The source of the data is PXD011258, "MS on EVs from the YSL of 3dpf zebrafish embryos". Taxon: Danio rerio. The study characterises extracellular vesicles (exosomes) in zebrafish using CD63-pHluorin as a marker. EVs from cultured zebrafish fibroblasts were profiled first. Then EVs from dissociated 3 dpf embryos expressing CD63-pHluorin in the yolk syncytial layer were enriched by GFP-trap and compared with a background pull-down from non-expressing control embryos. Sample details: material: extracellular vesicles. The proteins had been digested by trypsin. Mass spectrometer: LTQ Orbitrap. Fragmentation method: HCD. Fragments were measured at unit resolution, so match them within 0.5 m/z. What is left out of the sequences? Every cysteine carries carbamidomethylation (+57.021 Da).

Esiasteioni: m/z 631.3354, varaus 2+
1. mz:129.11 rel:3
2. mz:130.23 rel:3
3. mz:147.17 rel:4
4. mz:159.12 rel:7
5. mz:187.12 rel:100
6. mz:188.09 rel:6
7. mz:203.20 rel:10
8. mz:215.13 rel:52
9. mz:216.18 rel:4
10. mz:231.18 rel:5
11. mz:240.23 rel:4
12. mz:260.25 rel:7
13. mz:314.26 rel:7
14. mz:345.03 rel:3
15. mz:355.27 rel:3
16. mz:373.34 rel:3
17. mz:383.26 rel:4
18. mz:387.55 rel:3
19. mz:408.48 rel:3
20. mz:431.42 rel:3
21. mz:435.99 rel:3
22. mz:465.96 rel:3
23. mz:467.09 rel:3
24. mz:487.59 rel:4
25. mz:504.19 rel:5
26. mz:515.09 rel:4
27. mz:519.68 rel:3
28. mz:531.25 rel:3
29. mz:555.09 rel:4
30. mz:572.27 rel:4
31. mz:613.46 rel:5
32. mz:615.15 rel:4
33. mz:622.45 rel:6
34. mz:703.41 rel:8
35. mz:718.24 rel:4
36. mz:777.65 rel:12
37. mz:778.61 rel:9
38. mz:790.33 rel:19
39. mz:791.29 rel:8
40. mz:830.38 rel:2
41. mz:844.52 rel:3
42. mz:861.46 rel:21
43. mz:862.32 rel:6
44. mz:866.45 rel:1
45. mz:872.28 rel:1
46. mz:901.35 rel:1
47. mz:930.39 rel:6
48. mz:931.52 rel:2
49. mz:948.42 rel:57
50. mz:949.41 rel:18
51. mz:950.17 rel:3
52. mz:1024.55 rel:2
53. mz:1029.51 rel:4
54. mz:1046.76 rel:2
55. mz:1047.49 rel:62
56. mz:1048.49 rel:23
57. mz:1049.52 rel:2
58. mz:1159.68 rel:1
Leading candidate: TIVSASAQEDLK
Estimated confidence: 99%
Alternative assignments: none close
Molecular formula: C53H92N14O21; Share of listed intensity explained: 77%; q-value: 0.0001; Taxon: Danio rerio; Precursor neutral mass: 1260.656 Da; Residues the ladder does not order: T1-I2, A7-Q8, E9-D10
Fragment annotation:
187.12: a2+
1047.49: y10+
948.42: y9+
215.13: b2+
1048.49: y10+ iso1
861.46: y8+
790.33: y7+
949.41: y9+ iso1
703.41: y6+
791.29: y7+ iso1
314.26: b3+
260.25: y2+
622.45: precursor-H2O++
862.32: y8+ iso1
930.39: y9-H2O+
504.19: y4+
383.26: b4-H2O+
147.17: y1+
1029.51: y10-H2O+
431.42: y8++
844.52: y8-NH3+
129.11: y1-H2O+
373.34: a4+